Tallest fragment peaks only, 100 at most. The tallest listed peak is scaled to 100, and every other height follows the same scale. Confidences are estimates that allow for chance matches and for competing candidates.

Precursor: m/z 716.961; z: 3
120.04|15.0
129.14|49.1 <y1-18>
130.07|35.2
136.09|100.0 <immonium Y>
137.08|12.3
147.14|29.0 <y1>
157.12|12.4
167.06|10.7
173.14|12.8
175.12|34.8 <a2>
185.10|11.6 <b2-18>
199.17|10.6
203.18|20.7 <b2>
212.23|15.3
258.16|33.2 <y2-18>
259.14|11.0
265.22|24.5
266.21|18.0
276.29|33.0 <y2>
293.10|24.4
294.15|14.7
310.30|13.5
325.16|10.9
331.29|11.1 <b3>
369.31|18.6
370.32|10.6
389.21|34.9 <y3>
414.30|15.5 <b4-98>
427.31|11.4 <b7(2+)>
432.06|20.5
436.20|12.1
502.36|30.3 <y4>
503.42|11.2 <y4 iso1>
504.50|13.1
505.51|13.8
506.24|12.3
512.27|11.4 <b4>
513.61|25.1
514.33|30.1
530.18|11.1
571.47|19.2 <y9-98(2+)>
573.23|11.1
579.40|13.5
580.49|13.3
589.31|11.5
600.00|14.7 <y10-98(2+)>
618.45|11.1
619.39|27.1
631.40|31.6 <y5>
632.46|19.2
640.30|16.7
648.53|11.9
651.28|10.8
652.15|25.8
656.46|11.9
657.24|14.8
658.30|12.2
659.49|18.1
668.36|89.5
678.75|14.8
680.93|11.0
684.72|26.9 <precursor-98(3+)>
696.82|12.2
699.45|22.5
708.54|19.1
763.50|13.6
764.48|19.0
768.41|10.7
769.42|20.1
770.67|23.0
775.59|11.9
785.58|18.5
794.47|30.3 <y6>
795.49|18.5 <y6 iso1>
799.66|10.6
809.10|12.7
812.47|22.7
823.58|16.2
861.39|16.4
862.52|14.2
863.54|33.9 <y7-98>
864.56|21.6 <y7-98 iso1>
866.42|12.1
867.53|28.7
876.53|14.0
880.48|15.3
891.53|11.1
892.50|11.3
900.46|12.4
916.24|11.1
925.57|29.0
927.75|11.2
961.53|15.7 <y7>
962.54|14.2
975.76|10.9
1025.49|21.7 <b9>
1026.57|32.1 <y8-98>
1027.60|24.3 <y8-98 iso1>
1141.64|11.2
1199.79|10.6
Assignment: TTKT[+79.9663]PEDGDYS[+79.9663]YEIIEK
Probability: 95%
Chemical formula: C87H135N19O40P2
Explained intensity: 37%
Protein match: Microtubule-associated protein 1B (MAP1B, P46821)
Protein positions: 1929-1945
Species: Homo sapiens
Neutral mass: 2147.861 Da

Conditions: This one is from Homo sapiens. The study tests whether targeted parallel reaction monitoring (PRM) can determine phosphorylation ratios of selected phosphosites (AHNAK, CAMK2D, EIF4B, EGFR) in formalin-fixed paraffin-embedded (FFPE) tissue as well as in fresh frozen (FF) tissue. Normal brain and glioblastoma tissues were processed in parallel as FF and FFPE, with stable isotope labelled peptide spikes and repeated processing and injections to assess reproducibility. The sample: material: fresh frozen brain tissue; clinical group: glioblastoma multiforme. MS/MS acquired on Orbitrap Fusion Lumos. Expect fragment mass errors of up to 0.5 m/z.